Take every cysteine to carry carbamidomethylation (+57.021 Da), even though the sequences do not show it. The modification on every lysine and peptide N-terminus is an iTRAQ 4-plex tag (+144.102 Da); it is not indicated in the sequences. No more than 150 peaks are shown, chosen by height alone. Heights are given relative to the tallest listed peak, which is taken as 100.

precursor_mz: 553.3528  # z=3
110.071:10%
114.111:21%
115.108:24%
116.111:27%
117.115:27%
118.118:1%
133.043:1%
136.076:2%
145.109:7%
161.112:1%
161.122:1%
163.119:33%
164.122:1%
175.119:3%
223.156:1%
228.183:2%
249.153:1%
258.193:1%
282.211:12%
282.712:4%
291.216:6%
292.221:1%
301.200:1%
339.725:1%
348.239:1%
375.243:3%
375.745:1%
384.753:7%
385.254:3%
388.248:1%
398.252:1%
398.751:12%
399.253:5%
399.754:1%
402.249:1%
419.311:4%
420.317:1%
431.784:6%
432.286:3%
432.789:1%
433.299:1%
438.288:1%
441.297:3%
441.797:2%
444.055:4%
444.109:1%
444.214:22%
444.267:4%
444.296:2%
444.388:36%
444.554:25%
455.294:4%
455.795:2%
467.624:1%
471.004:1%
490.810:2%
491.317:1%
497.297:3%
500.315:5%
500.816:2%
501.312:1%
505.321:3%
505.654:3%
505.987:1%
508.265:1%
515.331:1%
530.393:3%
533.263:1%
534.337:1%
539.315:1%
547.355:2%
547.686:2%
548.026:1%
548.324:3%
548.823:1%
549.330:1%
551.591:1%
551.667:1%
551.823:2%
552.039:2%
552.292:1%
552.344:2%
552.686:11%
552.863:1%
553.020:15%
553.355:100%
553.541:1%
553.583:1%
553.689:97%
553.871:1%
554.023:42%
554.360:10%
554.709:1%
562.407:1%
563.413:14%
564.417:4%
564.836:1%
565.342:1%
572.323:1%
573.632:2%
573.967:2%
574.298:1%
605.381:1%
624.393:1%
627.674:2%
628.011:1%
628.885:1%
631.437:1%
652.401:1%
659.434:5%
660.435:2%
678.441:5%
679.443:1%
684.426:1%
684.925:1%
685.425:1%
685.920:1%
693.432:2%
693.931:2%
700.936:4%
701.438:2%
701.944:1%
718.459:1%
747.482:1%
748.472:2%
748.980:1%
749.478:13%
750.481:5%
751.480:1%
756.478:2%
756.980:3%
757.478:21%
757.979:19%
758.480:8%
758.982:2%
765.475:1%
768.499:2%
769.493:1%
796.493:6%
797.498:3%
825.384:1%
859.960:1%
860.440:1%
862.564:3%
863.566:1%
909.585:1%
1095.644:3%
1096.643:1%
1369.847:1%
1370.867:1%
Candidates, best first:
* LKEHIADKK (prob. 0.99)
Calculated monoisotopic mass: 1657.0374 Da | Precursor error: -0.5 ppm | Explained intensity: 64% | Cleavages seen: 8 of 8 | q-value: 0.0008 | Protein: Glycerol-3-phosphate acyltransferase 3 (GPAT3, Q53EU6) | Protein positions: 286-294 | Taxon: Homo sapiens | Residues the ladder does not order: none
Interpreted peaks: 291.216 is y1 | 563.413 is y2 | 282.211 is y2^2 | 678.441 is y3 | 339.725 is y3^2 | 749.478 is y4 | 375.243 is y4^2 | 862.564 is y5 | 431.784 is y5^2 | 500.315 is y6^2 | 564.836 is y7^2 | 700.936 is y8^2 | 467.624 is y8^3 | 258.193 is b1 | 530.393 is b2 | 659.434 is b3 | 796.493 is b4 | 398.751 is b4^2 | 909.585 is b5 | 455.294 is b5^2 | 490.810 is b6^2 | 1095.644 is b7 | 548.324 is b7^2 | 684.426 is b8^2 | 660.435 is y3-H2O | 539.315 is b7-H2O^2 | 631.437 is a3 | 768.499 is a4 | 547.355 is prec-H2O^3 | 553.355 is prec^3 | 110.071 is imm H | 145.109 is whole tag | 114.111 is tag reporter | 115.108 is tag reporter | 116.111 is tag reporter | 117.115 is tag reporter | 118.118 is tag reporter iso1 | 282.712 is y2^2 iso1 | 292.221 is y1 iso1 | 375.745 is y4^2 iso1 | 399.253 is b4^2 iso1 | 399.754 is b4^2 iso2 | 432.286 is y5^2 iso1 | 432.789 is y5^2 iso2 | 455.795 is b5^2 iso1 | 500.816 is y6^2 iso1 | 547.686 is prec-H2O^3 iso1 | 548.823 is b7^2 iso1 | 549.330 is b7^2 iso2 | 553.689 is prec^3 iso1 | 554.023 is prec^3 iso2 | 554.360 is prec^3 iso3 | 564.417 is y2 iso1 | 565.342 is y7^2 iso1 | 679.443 is y3 iso1 | 684.925 is b8^2 iso1 | 685.425 is b8^2 iso2 | 701.438 is y8^2 iso1 | 701.944 is y8^2 iso2 | 750.481 is y4 iso1 | 751.480 is y4 iso2 | 797.498 is b4 iso1 | 863.566 is y5 iso1 | 1096.643 is b7 iso1

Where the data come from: The sample is from Homo sapiens. Recorded for this sample: strain: HCT116; material: cells; health: colorectal cancer; itraq mix: metastatic clone (116, 117) vs non-metastatic parent clone (114, 115). Digestion enzyme: trypsin. The spectra were recorded on LTQ Orbitrap Velos.